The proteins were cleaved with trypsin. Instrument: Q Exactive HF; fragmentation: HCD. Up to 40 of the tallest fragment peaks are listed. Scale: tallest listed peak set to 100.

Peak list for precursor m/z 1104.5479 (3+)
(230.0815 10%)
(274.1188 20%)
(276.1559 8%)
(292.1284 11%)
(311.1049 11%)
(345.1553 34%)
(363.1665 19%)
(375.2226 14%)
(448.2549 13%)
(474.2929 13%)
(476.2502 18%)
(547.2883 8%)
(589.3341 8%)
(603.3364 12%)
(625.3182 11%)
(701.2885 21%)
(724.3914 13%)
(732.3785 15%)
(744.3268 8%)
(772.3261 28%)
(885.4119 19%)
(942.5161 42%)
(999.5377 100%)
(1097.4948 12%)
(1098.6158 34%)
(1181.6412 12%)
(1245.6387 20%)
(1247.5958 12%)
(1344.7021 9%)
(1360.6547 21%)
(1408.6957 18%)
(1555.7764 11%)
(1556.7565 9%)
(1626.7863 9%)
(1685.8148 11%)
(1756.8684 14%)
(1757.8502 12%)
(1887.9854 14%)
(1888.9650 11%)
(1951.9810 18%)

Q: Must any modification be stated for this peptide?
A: Yes, the peptide has oxidation on M20.

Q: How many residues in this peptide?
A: Residues: 30.

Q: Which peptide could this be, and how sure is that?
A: GFSAILAGDYDHLPEVAFYM[Oxidation]VGPIEEVVEK
Conf.: firm
Also possible: none found

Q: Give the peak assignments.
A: 276.1559 = y2+, 375.2226 = y3+, 474.2929 = y4+, 603.3364 = y5+, 732.3785 = y6+, 942.5161 = y8+, 999.5377 = y9+, 1098.6158 = y10+, 1245.6387 = y11+, 1408.6957 = y12+, 1555.7764 = y13+, 1951.9810 = y17+, 292.1284 = b3+, 363.1665 = b4+, 476.2502 = b5+, 589.3341 = b6+, 1360.6547 = b13+, 1685.8148 = b16+, 1756.8684 = b17+, 1181.6412 = y11-CH4SO+, 1344.7021 = y12-CH4SO+, 1887.9854 = y17-CH4SO+, 274.1188 = b3-H2O+, 345.1553 = b4-H2O+, 448.2549 = a5+, 311.1049 = int. YM[Oxidation]

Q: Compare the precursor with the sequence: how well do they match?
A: The calculated m/z is 1104.5442, so the error is +3.3 ppm.